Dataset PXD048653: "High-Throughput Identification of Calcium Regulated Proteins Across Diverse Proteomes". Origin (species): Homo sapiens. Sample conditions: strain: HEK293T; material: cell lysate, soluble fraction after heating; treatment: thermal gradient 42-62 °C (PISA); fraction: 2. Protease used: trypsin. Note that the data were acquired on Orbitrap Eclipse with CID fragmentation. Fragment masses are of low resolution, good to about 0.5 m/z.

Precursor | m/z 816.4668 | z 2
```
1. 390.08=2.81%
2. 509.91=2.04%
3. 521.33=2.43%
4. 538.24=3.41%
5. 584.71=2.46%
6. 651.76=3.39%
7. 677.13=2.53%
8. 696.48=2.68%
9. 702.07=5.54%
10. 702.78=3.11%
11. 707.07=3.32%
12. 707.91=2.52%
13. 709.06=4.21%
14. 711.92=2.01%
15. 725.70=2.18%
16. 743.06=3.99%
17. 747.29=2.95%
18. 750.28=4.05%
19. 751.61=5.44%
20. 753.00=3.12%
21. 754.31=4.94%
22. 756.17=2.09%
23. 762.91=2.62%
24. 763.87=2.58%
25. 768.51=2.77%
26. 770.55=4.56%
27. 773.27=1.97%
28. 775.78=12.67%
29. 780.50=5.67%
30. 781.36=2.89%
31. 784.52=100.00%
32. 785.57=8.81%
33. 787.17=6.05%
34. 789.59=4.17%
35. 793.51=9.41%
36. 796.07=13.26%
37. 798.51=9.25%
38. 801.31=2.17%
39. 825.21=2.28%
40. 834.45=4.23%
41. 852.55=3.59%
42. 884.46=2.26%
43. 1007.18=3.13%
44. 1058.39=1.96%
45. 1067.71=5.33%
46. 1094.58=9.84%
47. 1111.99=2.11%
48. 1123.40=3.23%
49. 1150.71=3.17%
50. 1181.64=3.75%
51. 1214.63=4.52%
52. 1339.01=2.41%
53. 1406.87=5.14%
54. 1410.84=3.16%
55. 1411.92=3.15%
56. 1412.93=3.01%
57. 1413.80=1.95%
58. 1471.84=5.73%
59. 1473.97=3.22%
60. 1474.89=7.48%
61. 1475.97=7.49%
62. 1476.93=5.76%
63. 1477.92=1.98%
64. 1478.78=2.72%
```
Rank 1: (tmtpro)-IM(ox)SQSQVSK(tmtpro)
Confidence: 0.90
Mods: a TMTpro tag on the N-terminus, oxidation on M2 and a TMTpro tag on K9 | Error: -1.2 ppm | Source protein: Double-strand break repair protein MRE11 (MRE11, P49959) | Location: 674-682 | Observed mass: 1630.919 Da | Residues the ladder does not order: S3-Q4, S5-V7
Matched peaks: y2-NH3 521.33, y2 538.24, b4 780.50, b4+i 781.36, y5-H2O 834.45, y5 852.55, y7 1067.71, b7 1094.58, b8 1181.64, y8 1214.63